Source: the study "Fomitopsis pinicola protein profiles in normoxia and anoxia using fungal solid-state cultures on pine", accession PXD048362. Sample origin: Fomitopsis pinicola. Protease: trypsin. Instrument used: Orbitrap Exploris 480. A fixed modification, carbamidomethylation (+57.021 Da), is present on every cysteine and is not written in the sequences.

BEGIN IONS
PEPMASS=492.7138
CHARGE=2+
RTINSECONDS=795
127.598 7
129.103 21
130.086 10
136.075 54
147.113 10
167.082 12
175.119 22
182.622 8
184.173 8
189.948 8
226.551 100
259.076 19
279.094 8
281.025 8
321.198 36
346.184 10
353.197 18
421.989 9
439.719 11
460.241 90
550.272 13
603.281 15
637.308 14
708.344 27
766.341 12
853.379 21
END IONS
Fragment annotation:
ion	m/z
imm. Y	136.075
y1	175.119
y4	346.184
y6	603.281
y7	766.341
y8	853.379
Plausible peptides:
1. MSYEQGGGR 0.95
PTMs: none; Formula: C39H61N13O15S; Theoretical neutral mass: 983.4131 Da; Error: -0.0 ppm; Intensity explained: 24%; Backbone bonds with an ion: 5 of 8; Precursor neutral mass: 983.413 Da; Order not fixed by the main ion series: E4-Q5